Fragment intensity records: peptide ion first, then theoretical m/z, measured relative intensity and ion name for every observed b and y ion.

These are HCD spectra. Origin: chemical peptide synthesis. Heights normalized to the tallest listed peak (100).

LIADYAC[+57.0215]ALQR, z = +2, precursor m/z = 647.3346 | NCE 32
175.119|6 "y1",
227.175|29 "b2",
298.213|4 "b3",
303.178|4 "y2",
324.168|1 "y5^2",
413.239|4 "b4",
416.262|4 "y3",
441.219|1 "y7^2",
487.299|7 "y4",
534.251|2 "y9^2",
576.303|1 "b5",
647.329|29 "y5",
647.340|29 "b6",
718.366|29 "y6",
881.430|31 "y7",
996.457|30 "y8",
1067.494|100 "y9",
1180.578|3 "y10"

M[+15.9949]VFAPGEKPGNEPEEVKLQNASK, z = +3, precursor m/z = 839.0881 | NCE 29
147.113|2 "y1",
247.111|31 "b2",
394.180|41 "b3",
419.225|4 "y4",
465.217|12 "b4",
547.283|3 "y5",
621.838|13 "y11^2",
660.367|5 "y6",
788.462|5 "y7",
820.418|12 "y15^2",
884.465|5 "y16^2",
887.531|3 "y8",
977.497|9 "y18^2",
1026.024|100 "y19^2",
1061.542|29 "y20^2",
1135.077|29 "y21^2",
1242.669|10 "y11",
1273.588|3 "b12",
1639.829|14 "y15"

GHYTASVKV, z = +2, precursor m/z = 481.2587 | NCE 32
118.086|4 "y1",
195.088|100 "b2",
246.181|44 "y2",
345.250|5 "y3",
358.151|31 "b3",
432.282|5 "y4",
452.748|4 "y8^2",
459.199|10 "b4",
503.319|5 "y5",
530.236|14 "b5",
604.366|15 "y6",
617.268|22 "b6",
716.336|12 "b7",
767.430|32 "y7",
844.431|2 "b8"

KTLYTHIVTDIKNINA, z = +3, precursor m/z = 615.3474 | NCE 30
204.098|29 "y2",
230.150|8 "b2",
317.182|8 "y3",
372.706|86 "b6^2",
429.248|52 "b7^2",
478.782|34 "b8^2",
506.297|16 "b4",
559.320|25 "y5",
586.819|44 "b10^2",
607.345|11 "b5",
619.349|9 "y11^2",
643.361|19 "b11^2",
672.404|25 "y6",
707.409|8 "b12^2",
744.404|100 "b6",
751.404|23 "y13^2",
764.430|30 "b13^2",
787.431|17 "y7",
807.946|18 "y14^2",
820.972|10 "b14^2",
858.470|58 "y15^2",
888.479|50 "y8",
987.547|35 "y9"

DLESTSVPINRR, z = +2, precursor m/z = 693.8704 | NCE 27
175.119|7 "y1",
229.118|8 "b2",
331.220|1 "y2",
358.161|5 "b3",
377.738|2 "y6^2",
421.254|2 "y7^2",
445.193|2 "b4",
445.263|1 "y3",
471.778|2 "y8^2",
515.294|30 "y9^2",
579.815|7 "y10^2",
633.273|1 "b6",
636.357|100 "y11^2",
655.400|10 "y5",
732.341|1 "b7",
754.468|1 "y6",
841.500|2 "y7",
1029.580|1 "y9",
1158.623|1 "y10",
1212.622|4 "b11"